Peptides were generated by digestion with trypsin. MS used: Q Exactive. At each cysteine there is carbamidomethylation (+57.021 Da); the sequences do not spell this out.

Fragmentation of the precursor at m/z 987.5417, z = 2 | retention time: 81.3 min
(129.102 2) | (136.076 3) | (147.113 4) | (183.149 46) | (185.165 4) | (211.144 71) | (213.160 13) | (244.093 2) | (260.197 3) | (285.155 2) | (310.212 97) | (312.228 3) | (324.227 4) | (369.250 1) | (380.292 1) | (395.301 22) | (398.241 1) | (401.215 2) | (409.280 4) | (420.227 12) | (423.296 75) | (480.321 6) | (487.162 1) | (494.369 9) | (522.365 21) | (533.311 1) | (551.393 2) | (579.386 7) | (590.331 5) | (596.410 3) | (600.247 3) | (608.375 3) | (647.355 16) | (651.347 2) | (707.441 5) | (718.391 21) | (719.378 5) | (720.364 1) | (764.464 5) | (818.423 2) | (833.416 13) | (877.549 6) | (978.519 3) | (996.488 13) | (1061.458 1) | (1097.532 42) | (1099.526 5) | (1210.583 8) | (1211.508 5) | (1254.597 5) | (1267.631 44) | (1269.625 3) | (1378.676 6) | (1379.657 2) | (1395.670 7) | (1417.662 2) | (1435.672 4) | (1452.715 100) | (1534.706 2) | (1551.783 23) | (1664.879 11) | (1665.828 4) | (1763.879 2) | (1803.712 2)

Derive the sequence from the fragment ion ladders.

Precursor (2+) at m/z 987.5417: neutral mass 1973.069 Da.

y series (read from the C-terminus; start 19.018, water plus a proton):
y1 147.113: +128.095 = K
y2 260.197: +113.084 = L/I
y3 420.227: +160.030 = C(+57.02)
y4 533.311: +113.084 = L/I
y5 590.331: +57.020 = G
y6 647.355: +57.024 = G
y7 718.391: +71.036 = A
y8 833.416: +115.025 = D
y9 996.488: +163.072 = Y
y10 1097.532: +101.044 = T
y12 1267.631: +170.099 = a gap (could be A + V, or G + L/I, in either order)
y14 1452.715: +185.084 = a gap (could be A + N, or G + Q, in either order)
y15 1551.783: +99.068 = V
y16 1664.879: +113.096 = L/I
Going from the last y ion to the whole peptide (MH+): 309.20 = a gap, left open

b ions: N-terminus first, starting mass one proton (1.007):
b2 211.144: +210.137 = a gap (could be L/I + P, in either order)
b3 310.212: +99.068 = V
b4 423.296: +113.084 = L/I
b5 522.365: +99.069 = V
b6 579.386: +57.021 = G
b7 707.441: +128.055 = Q
b8 764.464: +57.023 = G
b9 877.549: +113.085 = L/I

That gives <210.137>VLVGQGLTYDAGGLCLK; these steps do not settle the rest. Any L could be I.

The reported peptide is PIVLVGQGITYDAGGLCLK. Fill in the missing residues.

PI weighs 210.137, for the gap of 210.137.
Total: 1973.066 Da calculated, 1973.069 Da from the precursor.

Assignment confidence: very high, 99%
Annotated peaks:
- 1452.72: y14
- 310.21: b3
- 423.30: b4
- 211.14: b2
- 183.15: a2
- 1267.63: y12
- 1097.53: y10
- 1551.78: y15
- 395.30: a4
- 718.39: y7
- 522.37: b5
- 647.36: y6
- 213.16: internal IV
- 996.49: y9
- 833.42: y8
- 420.23: y3
- 1664.88: y16
- 494.37: a5
- 579.39: b6
- 1378.68: y13-NH3
- 877.55: b9
- 764.46: b8
- 707.44: b7
- 590.33: y5
- 185.17: internal IV-CO
- 147.11: y1
- 136.08: imm Y
- 312.23: internal VLV
- 260.20: y2
- 285.16: internal VGQ
- 551.39: a6
- 129.10: y1-H2O
- 244.09: internal DAG
- 533.31: y4
- 369.25: internal VLVG
- 398.24: internal LVGQ